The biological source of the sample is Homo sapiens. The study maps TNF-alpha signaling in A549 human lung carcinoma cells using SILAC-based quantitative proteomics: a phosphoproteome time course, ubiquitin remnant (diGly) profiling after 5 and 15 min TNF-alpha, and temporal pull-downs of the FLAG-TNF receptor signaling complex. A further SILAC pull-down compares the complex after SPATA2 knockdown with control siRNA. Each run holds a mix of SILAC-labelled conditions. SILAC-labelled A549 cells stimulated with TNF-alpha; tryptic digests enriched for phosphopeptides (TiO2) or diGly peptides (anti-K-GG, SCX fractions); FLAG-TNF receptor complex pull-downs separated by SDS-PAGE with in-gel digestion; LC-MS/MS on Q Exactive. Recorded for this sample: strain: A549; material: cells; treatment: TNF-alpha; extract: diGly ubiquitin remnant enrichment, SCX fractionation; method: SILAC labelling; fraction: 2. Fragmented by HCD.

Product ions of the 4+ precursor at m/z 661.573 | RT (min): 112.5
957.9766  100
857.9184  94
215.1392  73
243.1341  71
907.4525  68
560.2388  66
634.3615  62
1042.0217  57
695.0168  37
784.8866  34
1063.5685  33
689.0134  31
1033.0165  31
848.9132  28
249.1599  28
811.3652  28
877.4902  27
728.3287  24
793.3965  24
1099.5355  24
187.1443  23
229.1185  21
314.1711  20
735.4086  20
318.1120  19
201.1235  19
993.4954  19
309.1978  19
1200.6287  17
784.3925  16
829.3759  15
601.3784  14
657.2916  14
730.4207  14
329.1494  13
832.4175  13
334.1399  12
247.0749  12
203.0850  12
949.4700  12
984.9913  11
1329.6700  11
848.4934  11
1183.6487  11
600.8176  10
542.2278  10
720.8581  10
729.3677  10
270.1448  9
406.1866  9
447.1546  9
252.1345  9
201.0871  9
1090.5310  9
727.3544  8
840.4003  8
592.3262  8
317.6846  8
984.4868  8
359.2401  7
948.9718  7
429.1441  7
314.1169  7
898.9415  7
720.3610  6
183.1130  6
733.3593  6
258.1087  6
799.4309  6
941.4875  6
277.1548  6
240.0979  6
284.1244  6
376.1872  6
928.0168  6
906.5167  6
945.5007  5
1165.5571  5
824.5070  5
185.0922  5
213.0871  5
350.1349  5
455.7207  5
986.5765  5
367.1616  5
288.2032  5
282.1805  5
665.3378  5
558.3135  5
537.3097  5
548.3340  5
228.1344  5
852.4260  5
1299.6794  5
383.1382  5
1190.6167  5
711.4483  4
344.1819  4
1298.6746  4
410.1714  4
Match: IEAMDPATVEQQEHWFEKALRD
Chance of being right: 90%
Bond coverage: 6 of 21
Organism: Homo sapiens
Neutral mass: 2642.263 Da
Annotated peaks: 215.1392 a2, 243.1341 b2, 252.1345 int(PAT-H2O), 270.1448 int(PAT), 284.1244 int(DPA), 314.1711 b3, 318.1120 int(AMD), 447.1546 int(EAMD), 542.2278 b5-H2O, 560.2388 b5, 657.2916 b6, 720.8581 y11-H2O²⁺, 728.3287 b7, 784.8866 y12-H2O²⁺, 811.3652 b8-H2O, 829.3759 b8, 898.9415 y14-H2O²⁺, 949.4700 y15-H2O²⁺, 984.9913 y16-H2O²⁺, 1165.5571 y19²⁺